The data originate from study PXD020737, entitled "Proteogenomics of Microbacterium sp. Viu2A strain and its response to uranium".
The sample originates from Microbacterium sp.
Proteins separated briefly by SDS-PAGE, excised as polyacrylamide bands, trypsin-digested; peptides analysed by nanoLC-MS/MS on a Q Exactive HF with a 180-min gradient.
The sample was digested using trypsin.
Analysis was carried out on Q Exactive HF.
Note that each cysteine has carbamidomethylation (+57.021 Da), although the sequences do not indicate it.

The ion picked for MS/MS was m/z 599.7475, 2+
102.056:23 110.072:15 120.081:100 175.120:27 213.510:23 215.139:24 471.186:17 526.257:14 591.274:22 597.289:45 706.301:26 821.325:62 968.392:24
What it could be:
- ETFDDAESER (prob. 99%)
Mods: none
Formula: C48H71N13O23
Calculated monoisotopic mass: 1197.4786 Da
Observed mass: 1197.480 Da
Labelled peaks: 102.056 -> a1; 120.081 -> immonium F; 175.120 -> y1; 591.274 -> y5; 706.301 -> y6; 821.325 -> y7; 968.392 -> y8